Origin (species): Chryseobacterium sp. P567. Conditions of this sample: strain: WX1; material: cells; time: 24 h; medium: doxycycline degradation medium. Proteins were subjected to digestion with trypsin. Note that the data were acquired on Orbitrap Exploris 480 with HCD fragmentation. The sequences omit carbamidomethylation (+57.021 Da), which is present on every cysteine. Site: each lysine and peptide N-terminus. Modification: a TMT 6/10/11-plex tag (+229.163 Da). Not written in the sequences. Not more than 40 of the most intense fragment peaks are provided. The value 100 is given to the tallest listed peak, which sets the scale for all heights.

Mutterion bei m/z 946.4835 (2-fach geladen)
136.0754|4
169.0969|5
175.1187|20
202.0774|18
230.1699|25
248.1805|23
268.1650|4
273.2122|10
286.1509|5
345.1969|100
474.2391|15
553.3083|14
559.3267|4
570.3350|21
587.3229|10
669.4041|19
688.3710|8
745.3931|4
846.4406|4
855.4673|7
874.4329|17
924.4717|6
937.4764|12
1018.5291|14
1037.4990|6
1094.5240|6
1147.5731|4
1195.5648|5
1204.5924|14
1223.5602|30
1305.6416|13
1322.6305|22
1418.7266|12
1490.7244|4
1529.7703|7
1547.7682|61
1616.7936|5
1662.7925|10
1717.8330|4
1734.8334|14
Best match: N(deam)Q(deam)LTGEYGEVPAVQR - almost certain
Chemical formula: C79[13C]4H131N20[15N]O29; Calculated mass: 1890.9526 Da; Error: -0.1 ppm
Ions assigned: 136.0754 [imm. Y], 169.0969 [int(PA)], 175.1187 [y_1], 230.1699 [tag ion], 268.1650 [int(VPA)], 286.1509 [y_2-NH3], 345.1969 [b_1], 474.2391 [b_2], 553.3083 [y_5-NH3], 559.3267 [a_3], 570.3350 [y_5], 587.3229 [b_3], 669.4041 [y_6], 688.3710 [b_4], 745.3931 [b_5], 846.4406 [a_6], 855.4673 [y_8], 874.4329 [b_6], 937.4764 [prec-H2O^2+], 1018.5291 [y_9], 1037.4990 [b_7], 1094.5240 [b_8], 1147.5731 [y_10], 1195.5648 [a_9], 1204.5924 [y_11], 1223.5602 [b_9], 1305.6416 [y_12], 1322.6305 [b_10], 1418.7266 [y_13], 1490.7244 [b_12], 1529.7703 [y_14-H2O], 1547.7682 [y_14], 1717.8330 [b_14]